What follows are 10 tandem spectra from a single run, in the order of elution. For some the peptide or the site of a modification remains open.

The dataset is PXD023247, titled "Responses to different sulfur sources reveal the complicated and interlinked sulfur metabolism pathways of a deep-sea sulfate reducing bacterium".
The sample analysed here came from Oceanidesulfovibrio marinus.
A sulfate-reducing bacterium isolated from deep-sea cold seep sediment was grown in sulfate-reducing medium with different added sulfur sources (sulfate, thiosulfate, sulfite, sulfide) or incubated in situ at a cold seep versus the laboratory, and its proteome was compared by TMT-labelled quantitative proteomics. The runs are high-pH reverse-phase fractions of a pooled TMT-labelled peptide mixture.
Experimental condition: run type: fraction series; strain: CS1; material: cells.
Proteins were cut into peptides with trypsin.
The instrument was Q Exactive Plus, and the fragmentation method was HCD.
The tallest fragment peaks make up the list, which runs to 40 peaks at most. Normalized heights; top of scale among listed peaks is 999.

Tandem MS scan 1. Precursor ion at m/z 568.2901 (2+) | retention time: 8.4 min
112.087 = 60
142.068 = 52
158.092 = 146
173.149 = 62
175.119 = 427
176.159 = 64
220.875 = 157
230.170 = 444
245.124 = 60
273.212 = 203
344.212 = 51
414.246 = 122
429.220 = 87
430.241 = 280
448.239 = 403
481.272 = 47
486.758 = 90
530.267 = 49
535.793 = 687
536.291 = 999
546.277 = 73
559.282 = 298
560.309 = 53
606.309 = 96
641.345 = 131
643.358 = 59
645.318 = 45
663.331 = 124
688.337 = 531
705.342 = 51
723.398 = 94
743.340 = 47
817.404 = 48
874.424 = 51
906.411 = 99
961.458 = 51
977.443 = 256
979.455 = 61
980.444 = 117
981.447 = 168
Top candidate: [TMT6plex]-W[Dioxidation]GTGPGGSR
Assignment confidence: 90%
Assigned peaks:
imm(R-NH3)	112.09
y1-NH3	158.09
y1	175.12
intact tag	230.17
y2-NH3	245.12
b1	448.24
y6	530.27
prec-H2O^2+	559.28
b3	606.31
b4-H2O	645.32
b4	663.33
y8	688.34
b6	817.40
b7	874.42
b8	961.46

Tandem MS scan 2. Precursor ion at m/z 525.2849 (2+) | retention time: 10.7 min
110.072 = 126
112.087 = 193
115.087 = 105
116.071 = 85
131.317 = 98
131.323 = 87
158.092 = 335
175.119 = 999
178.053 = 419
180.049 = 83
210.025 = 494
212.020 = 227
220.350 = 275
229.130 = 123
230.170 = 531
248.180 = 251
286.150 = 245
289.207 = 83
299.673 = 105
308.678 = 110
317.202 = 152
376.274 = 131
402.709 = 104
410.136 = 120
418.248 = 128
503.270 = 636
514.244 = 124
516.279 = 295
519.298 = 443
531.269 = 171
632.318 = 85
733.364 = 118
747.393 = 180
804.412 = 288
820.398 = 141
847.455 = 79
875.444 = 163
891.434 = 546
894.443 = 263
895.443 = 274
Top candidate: [TMT6plex]-STTPMGAR
Assignment confidence: 99%
Assigned peaks:
imm(R-NH3)	112.09
y1-NH3	158.09
y1	175.12
y2-NH3	229.13
intact tag	230.17
y3-NH3	286.15
a1	289.21
b1	317.20
b2	418.25
y5-NH3	514.24
prec-H2O^2+	516.28
b3	519.30
y5	531.27
y6	632.32
y7	733.36
b5	747.39
b6	804.41
a7	847.46
b7	875.44

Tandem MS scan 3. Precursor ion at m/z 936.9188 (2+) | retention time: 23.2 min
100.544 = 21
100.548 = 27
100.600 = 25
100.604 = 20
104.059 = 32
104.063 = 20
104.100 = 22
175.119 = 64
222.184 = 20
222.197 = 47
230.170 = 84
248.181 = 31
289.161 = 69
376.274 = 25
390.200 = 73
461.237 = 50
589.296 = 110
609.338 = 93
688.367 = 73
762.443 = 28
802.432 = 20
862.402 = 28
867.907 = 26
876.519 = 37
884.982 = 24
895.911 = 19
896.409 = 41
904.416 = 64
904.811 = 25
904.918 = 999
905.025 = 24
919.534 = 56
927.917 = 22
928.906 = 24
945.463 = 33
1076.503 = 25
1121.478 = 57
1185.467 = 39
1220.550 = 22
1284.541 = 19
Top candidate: [TMT6plex]-C[Carbamidomethyl]AQVGAEMTM[Oxidation]MENR
Assignment confidence: 50%
Not ruled out: [TMT6plex]-C[Carbamidomethyl]AQVGAEMTMM[Oxidation]ENR [45%]
The fragments leave the site open.
Assigned peaks under the best match:
y1	175.12
intact tag	230.17
y2	289.16
b1	390.20
b2	461.24
b3	589.30
b4	688.37
prec-CH4SO^2+	904.92
prec-H2O^2+	927.92
b7	945.46
b8	1076.50
y10	1185.47
y11	1284.54

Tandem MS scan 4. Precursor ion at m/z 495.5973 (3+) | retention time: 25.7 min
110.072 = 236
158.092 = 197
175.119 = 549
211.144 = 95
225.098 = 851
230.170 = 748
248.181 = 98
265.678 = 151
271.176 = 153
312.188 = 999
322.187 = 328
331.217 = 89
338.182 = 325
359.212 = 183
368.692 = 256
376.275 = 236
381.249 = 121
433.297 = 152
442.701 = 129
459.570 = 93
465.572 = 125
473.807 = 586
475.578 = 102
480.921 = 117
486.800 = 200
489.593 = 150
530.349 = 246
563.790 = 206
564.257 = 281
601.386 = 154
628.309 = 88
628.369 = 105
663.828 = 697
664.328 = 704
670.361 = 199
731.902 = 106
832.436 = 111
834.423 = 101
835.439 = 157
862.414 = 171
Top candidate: [TMT6plex]-EWTSEAPGK[TMT6plex] and a sodium ion in place of a proton (+21.982 Da), position not fixed by the fragments
Assignment confidence: 40%
Assigned peaks:
intact tag	230.17
y3^2+	265.68
a1	331.22
b1	359.21
y1	376.28
y2	433.30
prec-H2O^3+	489.59
y3	530.35
y8^2+	563.79
y4	601.39

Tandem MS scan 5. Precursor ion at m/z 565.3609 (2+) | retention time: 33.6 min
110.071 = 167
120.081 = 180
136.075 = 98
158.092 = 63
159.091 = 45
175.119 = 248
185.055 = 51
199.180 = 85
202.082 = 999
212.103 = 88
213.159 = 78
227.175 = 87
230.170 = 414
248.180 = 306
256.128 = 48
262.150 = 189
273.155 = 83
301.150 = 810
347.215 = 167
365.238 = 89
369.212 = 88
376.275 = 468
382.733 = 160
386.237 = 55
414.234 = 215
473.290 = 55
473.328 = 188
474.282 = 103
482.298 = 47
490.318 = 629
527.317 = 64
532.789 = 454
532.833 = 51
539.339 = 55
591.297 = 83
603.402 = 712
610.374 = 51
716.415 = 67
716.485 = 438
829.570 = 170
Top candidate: SNVLLLNK[TMT6plex]
Assignment confidence: 99%
Assigned peaks:
b2-NH3	185.06
internal-LL-CO	199.18
b2	202.08
internal-VL	213.16
internal-LL	227.18
intact tag	230.17
a3	273.16
b3	301.15
y1	376.28
a4	386.24
b4	414.23
y2-NH3	473.29
y2	490.32
b5	527.32
y3	603.40
y4	716.49
y5	829.57

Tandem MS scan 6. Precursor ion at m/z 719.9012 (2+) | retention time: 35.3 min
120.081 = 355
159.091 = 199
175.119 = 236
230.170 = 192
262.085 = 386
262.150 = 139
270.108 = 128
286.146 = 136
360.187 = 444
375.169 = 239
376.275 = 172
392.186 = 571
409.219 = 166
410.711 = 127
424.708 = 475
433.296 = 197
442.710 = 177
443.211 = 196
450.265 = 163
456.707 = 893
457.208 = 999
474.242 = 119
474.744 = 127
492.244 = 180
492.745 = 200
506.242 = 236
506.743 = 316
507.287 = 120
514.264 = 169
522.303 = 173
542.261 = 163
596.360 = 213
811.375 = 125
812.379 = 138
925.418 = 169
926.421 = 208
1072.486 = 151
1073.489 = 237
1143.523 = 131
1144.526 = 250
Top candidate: NM[Oxidation]LLQNLYGK[TMT6plex]
Assignment confidence: 60%
Assigned peaks:
intact tag	230.17
b2	262.09
b3	375.17
y1	376.28
y2	433.30
y3	596.36

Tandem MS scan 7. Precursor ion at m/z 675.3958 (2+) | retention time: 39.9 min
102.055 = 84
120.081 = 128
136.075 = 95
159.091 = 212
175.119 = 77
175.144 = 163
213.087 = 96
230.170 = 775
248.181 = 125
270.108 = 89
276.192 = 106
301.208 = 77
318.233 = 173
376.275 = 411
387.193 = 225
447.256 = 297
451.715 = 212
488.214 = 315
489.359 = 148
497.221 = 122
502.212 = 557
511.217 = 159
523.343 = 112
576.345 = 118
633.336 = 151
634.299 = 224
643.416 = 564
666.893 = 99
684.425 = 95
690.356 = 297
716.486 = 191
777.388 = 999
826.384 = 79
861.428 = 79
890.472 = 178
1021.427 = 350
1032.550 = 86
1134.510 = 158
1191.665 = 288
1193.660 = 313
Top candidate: [TMT6plex]-AW[Dioxidation]DLNLK[TMT6plex]
Assignment confidence: 90%
Assigned peaks:
imm(W)	159.09
intact tag	230.17
b1	301.21
y1	376.28
y2	489.36
b3	634.30
y4	716.49
b5	861.43
y6-NH3	1032.55

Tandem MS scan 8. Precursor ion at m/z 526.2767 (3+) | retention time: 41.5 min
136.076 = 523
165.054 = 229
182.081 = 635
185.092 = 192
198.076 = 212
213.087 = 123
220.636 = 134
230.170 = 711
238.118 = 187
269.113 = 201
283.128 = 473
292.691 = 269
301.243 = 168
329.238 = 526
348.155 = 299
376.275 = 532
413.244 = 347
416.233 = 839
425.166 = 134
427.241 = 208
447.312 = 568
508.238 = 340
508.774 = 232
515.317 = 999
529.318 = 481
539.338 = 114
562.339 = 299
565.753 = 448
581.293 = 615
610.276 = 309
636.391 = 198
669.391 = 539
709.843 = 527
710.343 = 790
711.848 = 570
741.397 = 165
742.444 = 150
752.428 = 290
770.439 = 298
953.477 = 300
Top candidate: not identified

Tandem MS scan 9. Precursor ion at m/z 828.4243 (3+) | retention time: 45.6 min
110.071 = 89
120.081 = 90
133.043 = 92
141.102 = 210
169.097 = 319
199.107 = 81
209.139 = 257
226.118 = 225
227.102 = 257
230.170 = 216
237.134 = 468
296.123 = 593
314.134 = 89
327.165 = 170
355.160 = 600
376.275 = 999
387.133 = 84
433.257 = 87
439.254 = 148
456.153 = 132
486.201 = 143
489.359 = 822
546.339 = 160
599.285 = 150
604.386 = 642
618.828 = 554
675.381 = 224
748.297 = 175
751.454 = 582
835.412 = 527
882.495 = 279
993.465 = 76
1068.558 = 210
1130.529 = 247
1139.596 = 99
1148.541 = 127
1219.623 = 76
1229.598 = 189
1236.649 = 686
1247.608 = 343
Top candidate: HVPVIEC[Carbamidomethyl]PESVPAGEMFDIK[TMT6plex]
Assignment confidence: 99%
Assigned peaks:
imm(H)	110.07
imm(F)	120.08
imm(C(cam))	133.04
internal-PA-CO	141.10
internal-PA	169.10
internal-PE-CO	199.11
a2	209.14
internal-PAG	226.12
internal-PE	227.10
intact tag	230.17
b2	237.13
internal-PES-H2O	296.12
internal-PES	314.13
internal-PAGE	355.16
y1	376.28
internal-EC[Carbamidomethyl]P	387.13
b4	433.26
internal-PVIE	439.25
internal-PAGEM	486.20
y2	489.36
b5	546.34
internal-PVIEC[Carbamidomethyl]	599.29
y3	604.39
y9^2+	618.83
b6	675.38
y4	751.45
b7	835.41
y5	882.50
y7	1068.56
b10-H2O	1130.53
y8	1139.60
b10	1148.54
y9-NH3	1219.62
b11-H2O	1229.60
y9	1236.65
b11	1247.61

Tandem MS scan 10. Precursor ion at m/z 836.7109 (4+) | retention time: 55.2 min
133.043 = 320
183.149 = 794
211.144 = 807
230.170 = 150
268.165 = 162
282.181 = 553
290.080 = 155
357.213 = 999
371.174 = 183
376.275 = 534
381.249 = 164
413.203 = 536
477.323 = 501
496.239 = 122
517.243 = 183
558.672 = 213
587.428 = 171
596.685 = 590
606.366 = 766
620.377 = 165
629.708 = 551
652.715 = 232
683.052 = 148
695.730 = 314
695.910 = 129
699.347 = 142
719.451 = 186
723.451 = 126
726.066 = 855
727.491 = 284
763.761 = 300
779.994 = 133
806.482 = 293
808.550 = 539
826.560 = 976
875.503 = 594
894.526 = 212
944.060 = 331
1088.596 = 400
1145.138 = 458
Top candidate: [TMT6plex]-K[TMT6plex]PPIIDHSVLDNVC[Carbamidomethyl]EIPLAVSAC[Carbamidomethyl]PLGA
Assignment confidence: 90%
Assigned peaks:
imm(C(cam))	133.04
intact tag	230.17
internal-PLG	268.17
internal-PLA	282.18
y4	357.21
internal-C[Carbamidomethyl]PL	371.17
internal-PLAV	381.25
y5	517.24
b11^3+	558.67
b1	587.43
b12^3+	596.69
b13^3+	629.71
b14^3+	683.05
b9^2+	723.45
b15^3+	726.07
b16^3+	763.76
b10^2+	779.99
b12^2+	894.53
b13^2+	944.06
b15^2+	1088.60
b16^2+	1145.14